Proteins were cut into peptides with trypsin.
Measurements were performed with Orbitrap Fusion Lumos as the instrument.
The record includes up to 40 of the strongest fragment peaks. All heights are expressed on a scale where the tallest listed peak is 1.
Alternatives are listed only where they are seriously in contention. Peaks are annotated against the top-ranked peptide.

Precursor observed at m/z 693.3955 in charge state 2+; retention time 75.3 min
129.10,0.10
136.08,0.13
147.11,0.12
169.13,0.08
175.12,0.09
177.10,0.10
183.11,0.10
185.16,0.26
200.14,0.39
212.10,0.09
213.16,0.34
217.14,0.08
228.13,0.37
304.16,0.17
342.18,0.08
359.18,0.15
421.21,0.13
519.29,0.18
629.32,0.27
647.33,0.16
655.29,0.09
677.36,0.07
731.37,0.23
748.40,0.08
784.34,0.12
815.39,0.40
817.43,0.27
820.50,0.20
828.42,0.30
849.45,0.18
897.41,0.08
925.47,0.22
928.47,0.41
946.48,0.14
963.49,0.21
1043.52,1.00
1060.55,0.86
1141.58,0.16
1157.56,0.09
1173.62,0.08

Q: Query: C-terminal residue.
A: K, that is, lysine.

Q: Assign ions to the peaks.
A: y1 +K 147.11, y6 677.36, y7 +A 748.40, y8 +T 849.45, y9 +N 963.49, y10 +P 1060.55, y11 +L 1173.62, b2 +VL 213.16, y1-H2O 129.10, y7-NH3 731.37, y9-NH3 946.48, y10-NH3 1043.52, a2 185.16, int PN 212.10

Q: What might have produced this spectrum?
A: VLLPNTAC[+57.0215]IVGTK
Probability: 99%
Further peaks fit a co-eluting peptide: NLNPEGIEEELK, 2+, precursor 692.85. Ions: b2 228.13, b3 342.18, y5 647.33, y7 817.43, y10 1157.56